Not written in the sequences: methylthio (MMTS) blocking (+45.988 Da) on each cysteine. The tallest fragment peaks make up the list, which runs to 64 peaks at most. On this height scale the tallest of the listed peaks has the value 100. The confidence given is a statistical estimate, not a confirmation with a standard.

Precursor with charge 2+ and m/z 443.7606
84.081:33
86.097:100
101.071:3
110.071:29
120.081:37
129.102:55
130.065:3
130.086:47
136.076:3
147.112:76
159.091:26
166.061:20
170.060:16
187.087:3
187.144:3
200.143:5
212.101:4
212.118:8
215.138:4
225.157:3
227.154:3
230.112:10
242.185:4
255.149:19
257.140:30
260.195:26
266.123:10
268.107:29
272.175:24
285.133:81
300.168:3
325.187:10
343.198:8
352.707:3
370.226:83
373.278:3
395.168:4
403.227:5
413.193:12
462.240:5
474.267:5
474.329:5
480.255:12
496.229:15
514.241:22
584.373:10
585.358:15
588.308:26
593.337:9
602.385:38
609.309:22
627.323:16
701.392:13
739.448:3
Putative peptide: FHQTIIK
Match confidence: secure
Modifications: none; Molecular formula: C42H67N11O10; Bond coverage: 6 of 6; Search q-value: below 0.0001; Source protein: Protein ECM21 (ECM21, P38167); Measured neutral mass: 885.507 Da; Residues the ladder does not order: none
What each peak is:
84.081:33 [imm(K-17)]
86.097:100 [imm(L/I)]
101.071:3 [imm(Q)]
110.071:29 [imm(H)]
120.081:37 [imm(F)]
129.102:55 [y1-18]
130.065:3 [?]
130.086:47 [y1-17]
136.076:3 [?]
147.112:76 [y1]
159.091:26 [?]
166.061:20 [?]
170.060:16 [?]
187.087:3 [?]
187.144:3 [internal TI-28]
200.143:5 [?]
212.101:4 [internal QT-18]
212.118:8 [?]
215.138:4 [internal TI]
225.157:3 [?]
227.154:3 [?]
230.112:10 [internal QT]
242.185:4 [y2-18]
255.149:19 [?]
257.140:30 [a2]
260.195:26 [y2]
266.123:10 [internal HQ]
268.107:29 [?]
272.175:24 [?]
285.133:81 [b2]
300.168:3 [?]
325.187:10 [internal QTI-18]
343.198:8 [internal QTI]
352.707:3 [?]
370.226:83 [y6^2]
373.278:3 [y3]
395.168:4 [?]
403.227:5 [?]
413.193:12 [b3]
462.240:5 [?]
474.267:5 [?]
474.329:5 [y4]
480.255:12 [internal HQTI]
496.229:15 [b4-18]
514.241:22 [b4]
584.373:10 [y5-18]
585.358:15 [y5-17]
588.308:26 [?]
593.337:9 [?]
602.385:38 [y5]
609.309:22 [b5-18]
627.323:16 [b5]
701.392:13 [?]
739.448:3 [y6]
Looks chimeric with: WLNAGQAK (2+), giving b2 300.168, y4 403.227, y5 474.267, y6 588.308, y7 701.392

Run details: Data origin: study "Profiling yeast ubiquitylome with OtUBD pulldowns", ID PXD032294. The sample under study is from Saccharomyces cerevisiae. Proteins were digested with trypsin. What were the spectra measured on? Q Exactive.